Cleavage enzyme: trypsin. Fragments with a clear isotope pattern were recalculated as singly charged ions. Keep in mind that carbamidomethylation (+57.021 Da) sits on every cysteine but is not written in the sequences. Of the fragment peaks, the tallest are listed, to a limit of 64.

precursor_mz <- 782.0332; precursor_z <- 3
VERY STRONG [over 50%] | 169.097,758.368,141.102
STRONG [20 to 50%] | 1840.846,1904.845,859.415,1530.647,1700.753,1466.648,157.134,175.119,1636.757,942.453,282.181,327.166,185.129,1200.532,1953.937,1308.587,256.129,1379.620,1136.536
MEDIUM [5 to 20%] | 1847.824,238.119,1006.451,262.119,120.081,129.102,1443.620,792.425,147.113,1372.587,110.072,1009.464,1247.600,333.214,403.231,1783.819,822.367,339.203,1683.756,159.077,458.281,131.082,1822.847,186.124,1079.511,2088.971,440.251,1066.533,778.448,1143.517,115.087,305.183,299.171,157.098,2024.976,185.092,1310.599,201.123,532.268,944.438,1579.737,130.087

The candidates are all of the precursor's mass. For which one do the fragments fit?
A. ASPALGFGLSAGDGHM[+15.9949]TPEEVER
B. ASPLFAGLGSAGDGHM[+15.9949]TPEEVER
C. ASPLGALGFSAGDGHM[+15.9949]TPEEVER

Answer: A

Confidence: 99%
Annotation:
- Imm-H, 110.072
- Imm-F, 120.081
- a2, 131.082
- internal PA-CO, 141.102
- internal SP-CO, 157.098
- internal AL-CO, 157.134
- b2, 159.077
- internal PA, 169.097
- y1, 175.119
- internal SP, 185.092
- internal AL, 185.129
- internal LS, 201.123
- b3-H2O, 238.119
- b3, 256.129
- internal GFG, 262.119
- internal PAL, 282.181
- a4, 299.171
- b4, 327.166
- internal PALG, 339.203
- y3, 403.231
- b5, 440.251
- y4, 532.268
- y6, 758.368
- y15²⁺, 822.367
- y7, 859.415
- y8-CH4SO, 942.453
- y8, 1006.451
- y19²⁺, 1009.464
- y9-CH4SO, 1079.511
- y10-CH4SO, 1136.536
- y9, 1143.517
- y10, 1200.532
- y12-CH4SO, 1308.587
- y12, 1372.587
- y13-CH4SO, 1379.620
- y13, 1443.620
- y14-CH4SO, 1466.648
- y14, 1530.647
- y15-CH4SO, 1579.737
- y16-CH4SO, 1636.757
- y16, 1700.753
- y17-CH4SO, 1783.819
- y18-CH4SO, 1840.846
- y17, 1847.824
- y18, 1904.845
- y19-CH4SO, 1953.937
- y20-CH4SO, 2024.976
- y20, 2088.971